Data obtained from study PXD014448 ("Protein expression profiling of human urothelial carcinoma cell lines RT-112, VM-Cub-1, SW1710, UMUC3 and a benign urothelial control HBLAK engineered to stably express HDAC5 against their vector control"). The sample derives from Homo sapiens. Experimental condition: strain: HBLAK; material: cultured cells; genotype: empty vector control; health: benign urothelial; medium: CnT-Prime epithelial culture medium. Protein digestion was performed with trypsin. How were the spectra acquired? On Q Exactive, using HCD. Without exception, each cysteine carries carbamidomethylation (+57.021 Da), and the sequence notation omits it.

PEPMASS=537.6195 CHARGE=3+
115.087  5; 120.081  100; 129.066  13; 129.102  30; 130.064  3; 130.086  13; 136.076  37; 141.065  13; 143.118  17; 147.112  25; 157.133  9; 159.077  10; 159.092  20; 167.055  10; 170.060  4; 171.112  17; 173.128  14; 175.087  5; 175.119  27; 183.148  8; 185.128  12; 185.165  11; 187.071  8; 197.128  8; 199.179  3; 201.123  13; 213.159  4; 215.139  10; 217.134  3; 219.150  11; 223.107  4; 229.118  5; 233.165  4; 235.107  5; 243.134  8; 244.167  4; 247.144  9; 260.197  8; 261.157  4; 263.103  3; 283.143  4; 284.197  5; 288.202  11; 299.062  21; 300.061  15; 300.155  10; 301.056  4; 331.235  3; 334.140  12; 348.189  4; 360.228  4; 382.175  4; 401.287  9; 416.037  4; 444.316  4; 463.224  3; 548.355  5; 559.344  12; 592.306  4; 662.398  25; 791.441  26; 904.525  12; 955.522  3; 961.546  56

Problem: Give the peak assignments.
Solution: 147.112 (y1), 260.197 (y2), 331.235 (y3), 444.316 (y4), 559.344 (y5), 187.071 (b2), 334.140 (b3), 129.102 (y1-H2O), 130.086 (y1-NH3), 159.077 (a2), 284.197 (VLA internal), 300.155 (DLA internal), 360.228 (FVL internal), 120.081 (Imm-F), 136.076 (Imm-Y)

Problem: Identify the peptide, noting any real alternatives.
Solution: ADFVLAANSYDLAIK [confident]